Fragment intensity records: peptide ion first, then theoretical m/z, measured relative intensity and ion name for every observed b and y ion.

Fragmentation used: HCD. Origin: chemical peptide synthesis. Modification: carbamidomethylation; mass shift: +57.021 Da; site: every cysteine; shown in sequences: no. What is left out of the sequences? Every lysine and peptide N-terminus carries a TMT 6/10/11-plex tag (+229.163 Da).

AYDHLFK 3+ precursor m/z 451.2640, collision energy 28
301.207; 0.020 (b1+)
318.718; 0.020 (y3++)
358.682; 1.000 (b4++)
376.276; 0.240 (y1+)
387.247; 0.100 (y4++)
415.224; 0.140 (b5++)
464.271; 0.030 (b2+)
488.758; 0.020 (b6++)
523.344; 0.800 (y2+)
579.298; 0.330 (b3+)
636.428; 0.330 (y3+)
716.357; 0.160 (b4+)

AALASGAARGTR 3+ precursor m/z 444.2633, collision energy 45
175.119; 0.320 (y1+)
301.207; 0.390 (b1+)
333.188; 0.270 (y3+)
344.696; 0.070 (y7++)
372.244; 1.000 (b2+)
388.212; 0.110 (y8++)
423.731; 0.060 (y9++)
480.273; 0.090 (y10++)
485.328; 0.800 (b3+)
515.791; 0.190 (y11++)
556.366; 0.330 (b4+)
643.398; 0.060 (b5+)
700.419; 0.150 (b6+)
775.417; 0.100 (y8+)
846.454; 0.120 (y9+)

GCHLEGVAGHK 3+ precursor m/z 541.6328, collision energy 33
257.171; 0.230 (y2++)
285.682; 0.100 (y3++)
292.644; 0.230 (b3++)
321.200; 0.200 (y4++)
349.186; 0.240 (b4++)
376.276; 0.270 (y1+)
399.245; 0.070 (y6++)
413.708; 0.300 (b5++)
442.218; 1.000 (b6++)
463.766; 0.070 (y7++)
491.753; 0.260 (b7++)
513.335; 0.170 (y2+)
527.271; 0.070 (b8++)
570.356; 0.460 (y3+)
584.281; 0.320 (b3+)
641.393; 0.470 (y4+)
697.365; 0.070 (b4+)
740.462; 0.050 (y5+)
797.483; 0.140 (y6+)
826.408; 0.060 (b5+)
883.429; 0.120 (b6+)
926.526; 0.070 (y7+)
982.498; 0.050 (b7+)
1053.535; 0.060 (b8+)
1110.556; 0.060 (b9+)

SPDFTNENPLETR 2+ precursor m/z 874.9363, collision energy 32
175.119; 0.260 (y1+)
276.167; 0.610 (y2+)
317.202; 1.000 (b1+)
405.209; 0.050 (y3+)
518.293; 0.020 (y4+)
529.282; 0.720 (b3+)
615.346; 0.260 (y5+)
676.350; 0.160 (b4+)
716.839; 0.050 (y12++)
729.389; 0.310 (y6+)
777.398; 0.120 (b5+)
858.432; 0.070 (y7+)
891.441; 0.120 (b6+)
972.474; 0.120 (y8+)
1020.484; 0.210 (b7+)
1073.522; 0.150 (y9+)
1134.526; 0.360 (b8+)
1220.591; 0.550 (y10+)
1231.579; 0.020 (b9+)
1335.618; 0.070 (y11+)
1344.663; 0.050 (b10+)
1432.670; 0.550 (y12+)
1473.706; 0.090 (b11+)
1574.754; 0.070 (b12+)